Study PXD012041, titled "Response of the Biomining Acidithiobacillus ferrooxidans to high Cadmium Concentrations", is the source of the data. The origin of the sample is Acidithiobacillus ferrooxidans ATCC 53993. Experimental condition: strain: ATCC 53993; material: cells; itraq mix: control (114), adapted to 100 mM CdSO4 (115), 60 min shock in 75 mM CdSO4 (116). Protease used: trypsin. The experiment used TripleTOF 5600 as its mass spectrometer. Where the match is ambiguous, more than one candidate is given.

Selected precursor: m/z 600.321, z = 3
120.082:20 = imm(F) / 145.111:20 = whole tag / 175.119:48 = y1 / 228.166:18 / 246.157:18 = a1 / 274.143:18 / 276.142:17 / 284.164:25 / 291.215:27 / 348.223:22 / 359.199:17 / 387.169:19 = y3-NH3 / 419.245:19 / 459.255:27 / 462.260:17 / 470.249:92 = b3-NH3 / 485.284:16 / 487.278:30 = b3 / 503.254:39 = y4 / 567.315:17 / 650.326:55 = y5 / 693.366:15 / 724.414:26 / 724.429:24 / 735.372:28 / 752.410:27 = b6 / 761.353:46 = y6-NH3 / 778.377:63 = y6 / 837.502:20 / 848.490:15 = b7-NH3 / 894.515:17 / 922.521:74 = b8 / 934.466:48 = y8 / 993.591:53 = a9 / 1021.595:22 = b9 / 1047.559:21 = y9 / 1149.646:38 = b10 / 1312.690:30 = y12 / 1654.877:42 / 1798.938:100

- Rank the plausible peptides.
  (+144.10)-EGRPPAIGVQFVNDR - 99%

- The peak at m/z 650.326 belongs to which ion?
  The annotation at m/z 650.326 is y5, which stands for the last 5 residues (FVNDR), charge 1+.

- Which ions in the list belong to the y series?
  y1, y4, y5, y6, y8, y9 and y12.